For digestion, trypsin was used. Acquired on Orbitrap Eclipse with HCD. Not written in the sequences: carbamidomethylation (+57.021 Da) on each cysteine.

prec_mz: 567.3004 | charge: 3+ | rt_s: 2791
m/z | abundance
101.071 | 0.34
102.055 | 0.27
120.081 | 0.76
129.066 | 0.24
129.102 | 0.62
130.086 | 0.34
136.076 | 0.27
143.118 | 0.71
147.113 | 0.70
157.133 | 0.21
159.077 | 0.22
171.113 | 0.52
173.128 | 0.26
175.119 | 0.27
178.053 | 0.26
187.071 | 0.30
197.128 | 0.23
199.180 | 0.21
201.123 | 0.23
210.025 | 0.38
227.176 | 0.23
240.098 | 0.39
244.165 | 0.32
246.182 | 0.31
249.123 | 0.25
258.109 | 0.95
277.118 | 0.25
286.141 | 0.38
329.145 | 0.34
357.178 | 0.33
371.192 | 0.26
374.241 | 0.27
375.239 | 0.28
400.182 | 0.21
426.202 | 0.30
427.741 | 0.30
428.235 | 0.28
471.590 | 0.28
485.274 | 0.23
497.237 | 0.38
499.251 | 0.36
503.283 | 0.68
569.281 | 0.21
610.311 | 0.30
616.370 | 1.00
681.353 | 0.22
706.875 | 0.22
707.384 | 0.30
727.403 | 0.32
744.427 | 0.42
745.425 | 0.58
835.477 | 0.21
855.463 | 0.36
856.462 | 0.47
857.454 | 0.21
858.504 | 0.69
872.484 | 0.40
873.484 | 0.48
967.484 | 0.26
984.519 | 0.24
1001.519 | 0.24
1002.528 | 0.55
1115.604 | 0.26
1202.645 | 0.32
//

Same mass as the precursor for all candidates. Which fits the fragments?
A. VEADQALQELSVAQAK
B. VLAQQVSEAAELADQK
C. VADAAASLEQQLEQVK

C, peptide VADAAASLEQQLEQVK. Count of matched b and y ions: 1 for A, 2 for B and 12 for C.

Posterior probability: 0.99
Annotation: 101.071 (Q immonium) | 102.055 (E immonium) | 129.102 (y1-H2O) | 130.086 (y1-NH3) | 143.118 (a2) | 147.113 (y1) | 171.113 (b2) | 246.182 (y2) | 258.109 (internal ADA) | 286.141 (b3) | 329.145 (internal ADAA) | 357.178 (b4) | 371.192 (internal LEQ) | 374.241 (y3) | 427.741 (y7-H2O²⁺) | 428.235 (y7-NH3²⁺) | 485.274 (y4-H2O) | 499.251 (b6) | 503.283 (y4) | 616.370 (y5) | 681.353 (b8-H2O) | 727.403 (y6-NH3) | 744.427 (y6) | 855.463 (y7-NH3) | 872.484 (y7) | 1001.519 (y8)